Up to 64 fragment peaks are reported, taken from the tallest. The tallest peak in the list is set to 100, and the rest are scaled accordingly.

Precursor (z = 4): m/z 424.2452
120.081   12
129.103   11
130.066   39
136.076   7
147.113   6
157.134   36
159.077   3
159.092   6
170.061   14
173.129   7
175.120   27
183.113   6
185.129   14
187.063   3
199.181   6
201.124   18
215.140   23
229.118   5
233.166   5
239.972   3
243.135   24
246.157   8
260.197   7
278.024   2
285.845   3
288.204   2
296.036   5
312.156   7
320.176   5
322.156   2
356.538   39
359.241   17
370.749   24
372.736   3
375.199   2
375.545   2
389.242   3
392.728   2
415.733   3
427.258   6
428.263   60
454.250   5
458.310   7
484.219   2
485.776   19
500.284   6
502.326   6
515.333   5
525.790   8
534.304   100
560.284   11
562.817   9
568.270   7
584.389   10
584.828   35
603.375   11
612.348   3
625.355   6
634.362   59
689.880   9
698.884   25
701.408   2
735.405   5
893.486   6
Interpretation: ALIEVTPDDRPALKR
Chance of being right: 99%
Runners-up: none
Mods: none
Calculated monoisotopic mass: 1692.9523 Da
Precursor error: -0.3 ppm
Share of listed intensity explained: 68%
Bond coverage: 10 of 14
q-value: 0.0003
Precursor neutral mass: 1692.952 Da
Marked peaks: {"157.134": "a2", "173.129": "int(VT-CO)", "175.120": "y1", "183.113": "int(VT-H2O)", "185.129": "b2", "201.124": "int(VT)", "215.140": "int(IE-CO)", "229.118": "int(EV)", "243.135": "int(IE)", "285.845": "y7^3", "356.538": "y9^3", "370.749": "y6^2", "427.258": "b4", "428.263": "y7^2", "484.219": "int(PDDR)", "485.776": "y8^2", "525.790": "y9-NH3^2", "534.304": "y9^2", "584.389": "y5", "584.828": "y10^2", "625.355": "y11-H2O^2", "634.362": "y11^2", "689.880": "y12-H2O^2", "698.884": "y12^2"}

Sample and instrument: Proteins were subjected to digestion with trypsin. Acquisition details: instrument Q Exactive, fragmentation HCD.